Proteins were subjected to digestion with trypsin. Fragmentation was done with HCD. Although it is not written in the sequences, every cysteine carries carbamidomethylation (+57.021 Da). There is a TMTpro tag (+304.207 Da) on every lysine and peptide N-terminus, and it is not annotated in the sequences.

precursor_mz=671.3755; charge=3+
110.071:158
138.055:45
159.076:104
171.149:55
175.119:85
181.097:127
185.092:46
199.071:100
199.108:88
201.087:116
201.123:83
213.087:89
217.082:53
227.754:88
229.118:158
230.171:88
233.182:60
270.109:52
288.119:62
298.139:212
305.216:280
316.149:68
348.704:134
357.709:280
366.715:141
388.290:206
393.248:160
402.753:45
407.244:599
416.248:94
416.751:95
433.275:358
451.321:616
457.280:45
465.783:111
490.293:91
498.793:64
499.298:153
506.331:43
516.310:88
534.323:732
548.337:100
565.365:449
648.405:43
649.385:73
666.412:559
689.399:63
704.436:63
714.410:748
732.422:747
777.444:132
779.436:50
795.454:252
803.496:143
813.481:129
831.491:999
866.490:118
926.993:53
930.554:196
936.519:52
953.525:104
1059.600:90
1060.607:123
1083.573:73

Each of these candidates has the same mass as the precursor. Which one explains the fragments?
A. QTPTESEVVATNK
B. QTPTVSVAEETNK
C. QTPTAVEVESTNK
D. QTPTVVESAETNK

Choice D (QTPTVVESAETNK). Compare the matched b and y ions: 6 for A, 8 for B, 6 for C and 12 for D.

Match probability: 99%
Annotated peaks: 159.076 = internal SA | 181.097 = internal TP-H2O | 199.071 = internal ES-H2O | 199.108 = internal TP | 201.087 = internal AE | 201.123 = internal TV | 217.082 = internal ES | 229.118 = internal VE | 270.109 = internal ESA-H2O | 288.119 = internal ESA | 298.139 = internal VES-H2O | 305.216 = tag ion | 316.149 = internal VES | 433.275 = b1 | 451.321 = y1 | 506.331 = a2 | 516.310 = b2-H2O | 534.323 = b2 | 548.337 = y2-NH3 | 565.365 = y2 | 648.405 = y3-H2O | 649.385 = y3-NH3 | 666.412 = y3 | 714.410 = b4-H2O | 732.422 = b4 | 777.444 = y4-H2O | 795.454 = y4 | 803.496 = a5 | 813.481 = b5-H2O | 831.491 = b5 | 866.490 = y5 | 930.554 = b6 | 953.525 = y6 | 1059.600 = b7